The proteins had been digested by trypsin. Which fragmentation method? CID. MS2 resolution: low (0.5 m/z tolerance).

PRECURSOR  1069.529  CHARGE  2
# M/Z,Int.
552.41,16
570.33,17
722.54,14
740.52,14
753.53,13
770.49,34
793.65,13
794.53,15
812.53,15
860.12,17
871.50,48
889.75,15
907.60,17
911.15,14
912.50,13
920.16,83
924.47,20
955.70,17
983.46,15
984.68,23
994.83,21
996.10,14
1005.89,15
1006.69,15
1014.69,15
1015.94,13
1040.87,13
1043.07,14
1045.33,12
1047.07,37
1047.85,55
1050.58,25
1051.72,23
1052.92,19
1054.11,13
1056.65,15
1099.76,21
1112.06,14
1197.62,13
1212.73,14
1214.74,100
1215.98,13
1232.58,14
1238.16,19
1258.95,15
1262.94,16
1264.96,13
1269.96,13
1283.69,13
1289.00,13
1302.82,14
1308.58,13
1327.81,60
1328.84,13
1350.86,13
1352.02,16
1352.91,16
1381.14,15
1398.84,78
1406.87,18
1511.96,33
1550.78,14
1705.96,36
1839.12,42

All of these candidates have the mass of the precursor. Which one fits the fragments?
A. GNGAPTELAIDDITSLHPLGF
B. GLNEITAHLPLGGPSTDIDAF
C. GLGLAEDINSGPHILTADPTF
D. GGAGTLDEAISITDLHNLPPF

A, which is GNGAPTELAIDDITSLHPLGF.

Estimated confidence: firm, 99%
Fragment ions:
552.41,y5-H2O
570.33,y5
722.54,b8-H2O
740.52,b8
753.53,y7-NH3
770.49,y7
794.53,b9-NH3
871.50,y8
907.60,b10-NH3
920.16,y17²⁺
924.47,b10
955.70,y18²⁺
984.68,y9
1099.76,y10
1214.74,y11
1327.81,y12
1328.84,y12 M+1
1350.86,b14-H2O
1398.84,y13
1511.96,y14
1705.96,b17
1839.12,y17